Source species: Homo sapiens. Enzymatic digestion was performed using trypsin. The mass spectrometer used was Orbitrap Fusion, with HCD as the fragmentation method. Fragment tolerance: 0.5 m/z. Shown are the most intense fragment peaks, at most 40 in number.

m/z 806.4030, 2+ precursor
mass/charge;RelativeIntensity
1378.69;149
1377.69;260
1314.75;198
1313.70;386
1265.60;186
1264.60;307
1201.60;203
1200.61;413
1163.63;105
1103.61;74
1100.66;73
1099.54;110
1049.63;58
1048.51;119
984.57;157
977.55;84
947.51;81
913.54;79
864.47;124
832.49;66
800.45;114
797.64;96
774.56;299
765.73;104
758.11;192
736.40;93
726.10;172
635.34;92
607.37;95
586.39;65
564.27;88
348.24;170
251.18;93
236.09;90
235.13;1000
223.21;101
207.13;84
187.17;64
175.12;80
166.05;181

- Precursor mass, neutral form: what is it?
  Applying (m/z − 1.00728) × 2 yields 1610.791 Da.

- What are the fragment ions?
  [(175.12, "y1 +R"), (607.37, "y4 +WVM[Oxidation]"), (736.40, "y5 +E"), (864.47, "y6 +Q"), (977.55, "y7 +I"), (1048.51, "y8 +A"), (1163.63, "y9 +D"), (1264.60, "y10 +T"), (1377.69, "y11 +I"), (758.11, "y12++ +H"), (235.13, "b2 +PH"), (348.24, "b3 +I"), (564.27, "b5 +TD"), (635.34, "b6 +A"), (207.13, "a2"), (797.64, "precursor-H2O++"), (1049.63, "y8 isotope"), (1265.60, "y10 isotope"), (1378.69, "y11 isotope")]

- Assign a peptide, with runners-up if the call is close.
  PHITDAIQEWVM[Oxidation]R
How sure: almost certain, 98%

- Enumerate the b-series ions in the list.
  b2, b3, b5 and b6.

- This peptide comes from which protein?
  CTP synthase 1 (CTPS1, P17812), residues 115 to 127.